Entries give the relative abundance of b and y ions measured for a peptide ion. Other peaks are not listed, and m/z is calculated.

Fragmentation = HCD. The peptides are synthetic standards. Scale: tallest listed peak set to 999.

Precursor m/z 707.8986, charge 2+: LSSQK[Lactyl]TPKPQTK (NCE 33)
248.160	188	y2
416.214	298	b4
473.272	999	y4
616.330	226	b5
651.357	246	y11++
698.420	714	y6
799.467	539	y7
999.583	527	y8

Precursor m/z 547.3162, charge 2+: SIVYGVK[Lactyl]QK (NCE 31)
147.113	364	y1
201.123	999	b2
275.171	98	y2
287.682	11	y4++
300.192	225	b3
397.724	59	y6++
447.258	35	y7++
463.255	17	b4
475.287	205	y3
520.277	130	b5
574.356	55	y4
619.345	30	b6
631.377	563	y5
794.441	697	y6
893.509	551	y7
1006.593	4	y8

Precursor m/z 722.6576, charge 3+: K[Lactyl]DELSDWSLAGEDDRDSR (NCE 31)
175.119	217	y1
262.151	999	y2
267.143	48	y4++
316.150	736	b2
323.158	4	b5++
324.657	116	y5++
377.178	42	y3
382.170	22	y6++
445.193	533	b3
475.202	70	y8++
510.721	99	y9++
517.227	5	b8++
533.279	159	y4
558.277	98	b4
567.263	54	y10++
610.779	147	y11++
645.309	29	b5
648.306	68	y5
703.818	542	y12++
760.336	32	b6
761.332	204	y13++
763.333	39	y6
804.848	936	y14++
861.390	374	y15++
892.375	9	y7
925.911	539	y16++
946.415	37	b7
949.397	7	y8
952.911	4	b16++
983.425	537	y17++
996.427	6	b17++
1020.434	15	y9
1033.447	12	b8
1133.518	7	y10

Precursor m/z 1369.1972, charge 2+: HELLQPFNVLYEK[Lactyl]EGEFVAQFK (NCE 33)
147.113	158	y1
267.109	999	b2
294.181	292	y2
380.193	690	b3
422.240	103	y3
493.277	984	y4
592.345	118	y5
621.336	856	b5
739.414	204	y6
865.457	68	b7
868.456	65	y7
925.478	245	y8
935.473	34	b15++
979.500	121	b8
1054.520	149	y9
1078.568	247	b9
1191.652	208	b10
1254.636	170	y10
1354.715	108	b11
1383.679	130	y11
1483.758	112	b12
1546.742	111	y12
1659.826	140	y13
1683.874	33	b13
1812.917	43	b14
1872.938	33	y15

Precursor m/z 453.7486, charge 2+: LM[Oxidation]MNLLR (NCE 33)
175.119	999	y1
261.127	93	b2
288.203	337	y2
401.287	370	y3
515.330	380	y4
646.370	911	y5
793.406	220	y6

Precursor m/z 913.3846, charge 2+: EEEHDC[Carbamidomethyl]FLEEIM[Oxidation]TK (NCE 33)
147.113	558	y1
248.160	516	y2
395.196	500	y3
508.280	166	y4
637.323	999	y5

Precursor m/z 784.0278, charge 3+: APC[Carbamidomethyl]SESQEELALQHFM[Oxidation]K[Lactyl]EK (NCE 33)
147.113	848	y1
169.097	805	b2
276.155	241	y2
312.157	208	y4++
454.221	300	y6++
476.271	379	y3
518.250	157	y7++
610.311	202	y9++
623.307	297	y4
666.853	160	y10++
770.375	735	y5
859.925	229	y13++
903.441	548	y14++
907.434	999	y6
967.962	241	y15++
1011.478	806	y16++
1035.493	429	y7
1148.577	684	y8
1219.614	856	y9

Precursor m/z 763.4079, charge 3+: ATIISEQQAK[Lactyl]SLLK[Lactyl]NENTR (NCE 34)
173.092	163	b2
175.119	462	y1
276.167	104	y2
286.176	207	b3
390.210	163	y3
399.260	150	b4
417.209	73	y6++
473.751	59	y7++
519.252	192	y4
633.295	794	y5
833.411	999	y6
871.452	52	b8
942.489	131	b9
946.495	916	y7
1059.579	311	y8
1142.605	46	b10
1146.611	800	y9
1346.727	276	y10
1417.765	218	y11

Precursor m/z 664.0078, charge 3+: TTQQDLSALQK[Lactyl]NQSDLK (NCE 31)
147.113	520	y1
203.103	221	b2
260.197	601	y2
331.161	40	b3
352.682	20	y6++
375.224	186	y3
452.740	87	y7++
459.220	76	b4
462.256	334	y4
516.770	154	y8++
573.312	362	y9++
574.247	279	b5
590.314	232	y5
687.331	237	b6
704.357	756	y6
774.363	67	b7
808.400	16	b14++
845.400	245	b8
894.460	7	y15++
904.473	999	y7
922.455	87	b16++
958.484	715	b9
1032.532	472	y8
1086.543	26	b10
1145.616	190	y9
1216.653	24	y10
1286.659	23	b11
1303.685	33	y11

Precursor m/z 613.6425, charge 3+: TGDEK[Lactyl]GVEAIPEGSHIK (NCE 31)
147.113	94	y1
159.076	37	b2
260.197	39	y2
274.103	37	b3
302.135	13	b5++
330.645	2	b6++
380.180	43	b7++
384.206	558	y7++
397.256	35	y3
403.146	27	b4
440.748	27	y8++
444.701	40	b8++
480.219	60	b9++
484.288	25	y4
541.309	112	y5
603.262	76	b5
660.284	58	b6
670.352	93	y6
759.352	123	b7
767.405	999	y7
790.365	1	b15++
880.489	48	y8
888.395	164	b8
951.526	27	y9
959.432	177	b9
1072.516	9	b10
1080.568	10	y10
1236.658	1	y12

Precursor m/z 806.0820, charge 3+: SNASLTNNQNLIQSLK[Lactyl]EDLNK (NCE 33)
147.113	390	y1
202.082	749	b2
261.156	337	y2
273.119	385	b3
360.151	76	b4
374.240	226	y3
473.235	87	b5
489.267	385	y4
574.283	124	b6
618.309	328	y5
818.425	700	y6
931.509	273	y7
1018.542	999	y8
1044.470	184	b10
1146.600	717	y9
1157.555	212	b11
1259.684	408	y10